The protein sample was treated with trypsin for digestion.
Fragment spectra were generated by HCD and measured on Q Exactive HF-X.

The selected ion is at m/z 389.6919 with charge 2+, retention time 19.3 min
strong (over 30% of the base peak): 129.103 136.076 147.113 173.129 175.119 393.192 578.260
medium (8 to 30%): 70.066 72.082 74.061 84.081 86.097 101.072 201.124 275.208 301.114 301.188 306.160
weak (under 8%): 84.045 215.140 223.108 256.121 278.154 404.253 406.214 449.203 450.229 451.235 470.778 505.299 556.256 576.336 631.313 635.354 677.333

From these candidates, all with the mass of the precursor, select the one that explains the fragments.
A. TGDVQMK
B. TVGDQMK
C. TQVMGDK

The answer is B, TVGDQMK. Matching the b and y ions to the spectrum gives 4 for A, 6 for B and 2 for C.

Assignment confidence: 0.99
Assigned peaks: 72.08 [Imm-V]; 74.06 [a1]; 84.05 [Imm-Q-NH3]; 84.08 [Imm-K-NH3]; 101.07 [Imm-Q]; 129.10 [y1-H2O]; 147.11 [y1]; 173.13 [a2]; 201.12 [b2]; 278.15 [y2]; 301.11 [internal GDQ]; 406.21 [y3]; 578.26 [y5]; 677.33 [y6]